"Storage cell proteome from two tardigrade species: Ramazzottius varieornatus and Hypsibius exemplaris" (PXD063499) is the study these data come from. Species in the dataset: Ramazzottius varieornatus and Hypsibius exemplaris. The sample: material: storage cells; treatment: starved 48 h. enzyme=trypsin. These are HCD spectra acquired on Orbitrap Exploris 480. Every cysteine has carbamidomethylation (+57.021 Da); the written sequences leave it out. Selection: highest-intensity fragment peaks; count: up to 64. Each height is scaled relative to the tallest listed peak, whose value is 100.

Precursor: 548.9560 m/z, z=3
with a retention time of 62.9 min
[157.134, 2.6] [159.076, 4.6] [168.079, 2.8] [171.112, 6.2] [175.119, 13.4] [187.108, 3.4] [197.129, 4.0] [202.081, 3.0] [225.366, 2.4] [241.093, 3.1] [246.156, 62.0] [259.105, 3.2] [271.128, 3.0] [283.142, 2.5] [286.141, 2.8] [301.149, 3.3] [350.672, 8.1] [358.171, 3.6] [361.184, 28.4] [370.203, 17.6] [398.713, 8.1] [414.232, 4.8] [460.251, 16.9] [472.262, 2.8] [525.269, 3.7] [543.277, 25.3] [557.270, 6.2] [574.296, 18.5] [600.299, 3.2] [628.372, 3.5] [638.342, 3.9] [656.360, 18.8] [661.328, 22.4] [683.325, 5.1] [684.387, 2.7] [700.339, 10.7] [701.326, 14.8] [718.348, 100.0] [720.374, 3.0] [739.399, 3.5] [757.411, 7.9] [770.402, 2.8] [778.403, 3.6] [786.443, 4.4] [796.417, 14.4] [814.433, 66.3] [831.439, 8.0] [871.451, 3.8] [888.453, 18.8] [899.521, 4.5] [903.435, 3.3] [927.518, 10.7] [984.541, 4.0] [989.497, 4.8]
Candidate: KGDLELTGLGSNVDAR (99%)
Chemical formula: C68H117N21O26; Calculated monoisotopic mass: 1643.8479 Da; Precursor mass error: -1.0 ppm; Share of listed intensity explained: 91%; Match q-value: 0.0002; Organism: Ramazzottius varieornatus; Observed mass: 1643.846 Da; Residues the ladder does not order: K1-D3
Annotated peaks:
175.12 → y1 +R
246.16 → y2 +A
361.18 → y3 +D
460.25 → y4 +V
574.30 → y5 +N
661.33 → y6 +S
718.35 → y7 +G
831.44 → y8 +L
888.45 → y9 +G
989.50 → y10 +T
301.15 → b3 +KGD
414.23 → b4 +L
543.28 → b5 +E
656.36 → b6 +L
757.41 → b7 +T
814.43 → b8 +G
927.52 → b9 +L
984.54 → b10 +G
557.27 → y5-NH3
700.34 → y7-H2O
701.33 → y7-NH3
350.67 → y7-H2O(2+)
283.14 → b3-H2O
525.27 → b5-H2O
739.40 → b7-H2O
370.20 → b7-H2O(2+)
796.42 → b8-H2O
398.71 → b8-H2O(2+)
628.37 → a6
899.52 → a9
159.08 → internal TG
171.11 → internal GL
202.08 → internal SN
241.09 → internal GSN-H2O
259.11 → internal GSN
286.14 → internal GDL
358.17 → internal GSNV